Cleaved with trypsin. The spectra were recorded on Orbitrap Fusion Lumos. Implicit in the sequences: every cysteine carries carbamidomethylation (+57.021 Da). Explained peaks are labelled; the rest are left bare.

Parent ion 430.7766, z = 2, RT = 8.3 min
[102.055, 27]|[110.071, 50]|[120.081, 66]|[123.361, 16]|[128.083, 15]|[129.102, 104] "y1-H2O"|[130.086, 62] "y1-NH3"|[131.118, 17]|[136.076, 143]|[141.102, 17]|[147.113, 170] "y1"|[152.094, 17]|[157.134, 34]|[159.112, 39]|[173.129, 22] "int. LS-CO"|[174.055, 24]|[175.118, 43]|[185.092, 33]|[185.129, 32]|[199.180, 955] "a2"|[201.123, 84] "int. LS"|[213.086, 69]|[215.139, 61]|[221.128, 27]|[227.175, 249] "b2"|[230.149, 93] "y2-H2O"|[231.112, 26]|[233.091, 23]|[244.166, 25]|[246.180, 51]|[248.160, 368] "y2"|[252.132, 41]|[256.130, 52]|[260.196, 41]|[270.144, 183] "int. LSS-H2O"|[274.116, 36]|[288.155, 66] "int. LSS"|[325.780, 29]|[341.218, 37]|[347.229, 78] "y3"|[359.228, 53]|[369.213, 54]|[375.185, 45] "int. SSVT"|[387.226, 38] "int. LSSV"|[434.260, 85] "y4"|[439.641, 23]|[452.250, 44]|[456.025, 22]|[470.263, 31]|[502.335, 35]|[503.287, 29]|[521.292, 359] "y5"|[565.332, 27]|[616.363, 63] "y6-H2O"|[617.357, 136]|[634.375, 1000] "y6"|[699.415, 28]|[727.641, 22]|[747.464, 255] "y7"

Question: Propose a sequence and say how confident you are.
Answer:
1. LLLSSVTK - secure

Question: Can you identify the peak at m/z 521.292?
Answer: The annotation at m/z 521.292 is y5, which stands for the last 5 residues (SSVTK), charge 1+.

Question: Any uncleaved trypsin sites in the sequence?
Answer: Missed sites: 0.

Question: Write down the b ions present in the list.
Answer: b2.